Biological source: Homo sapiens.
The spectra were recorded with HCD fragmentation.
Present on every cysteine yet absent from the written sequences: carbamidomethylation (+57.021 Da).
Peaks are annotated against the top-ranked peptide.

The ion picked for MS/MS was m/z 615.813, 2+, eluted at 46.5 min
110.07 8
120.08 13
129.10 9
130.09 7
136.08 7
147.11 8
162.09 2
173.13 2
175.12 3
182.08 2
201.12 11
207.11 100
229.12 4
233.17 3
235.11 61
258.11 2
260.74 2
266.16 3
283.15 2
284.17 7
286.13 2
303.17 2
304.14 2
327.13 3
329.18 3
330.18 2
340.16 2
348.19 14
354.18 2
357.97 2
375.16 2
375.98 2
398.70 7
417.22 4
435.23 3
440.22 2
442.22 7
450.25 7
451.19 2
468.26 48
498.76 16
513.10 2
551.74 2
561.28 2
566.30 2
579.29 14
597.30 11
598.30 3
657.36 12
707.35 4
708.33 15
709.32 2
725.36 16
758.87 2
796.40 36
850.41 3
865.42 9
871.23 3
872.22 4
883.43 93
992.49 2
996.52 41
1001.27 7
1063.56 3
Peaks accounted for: a2 at 207.11, y8 at 883.43, b2 at 235.11, y4 at 468.26, y9 at 996.52, y7 at 796.40, y9++ at 498.76, y6 at 725.36, y6-NH3 at 708.33, b3 at 348.19, y5-H2O at 579.29, immonium F at 120.08, y5 at 597.30, int(LS) at 201.12, y8-H2O at 865.42, y1-H2O at 129.10, immonium H at 110.07, y1 at 147.11, y7++ at 398.70, y2 at 284.17, y1-NH3 at 130.09, y4-H2O at 450.25, y8++ at 442.22, y6-H2O at 707.35, b4-H2O at 417.22, y2-H2O at 266.16, b4 at 435.23, int(LS-CO) at 173.13, int(QE) at 258.11, int(EPSH) at 451.19, y3-NH3 at 354.18, b3-H2O at 330.18
Interpretation: SFLSAQEPSHK
Reliability: 99%
Mods: none
Formula: C54H83N15O18
Cleavages seen: 8 of 10
Measured neutral mass: 1229.611 Da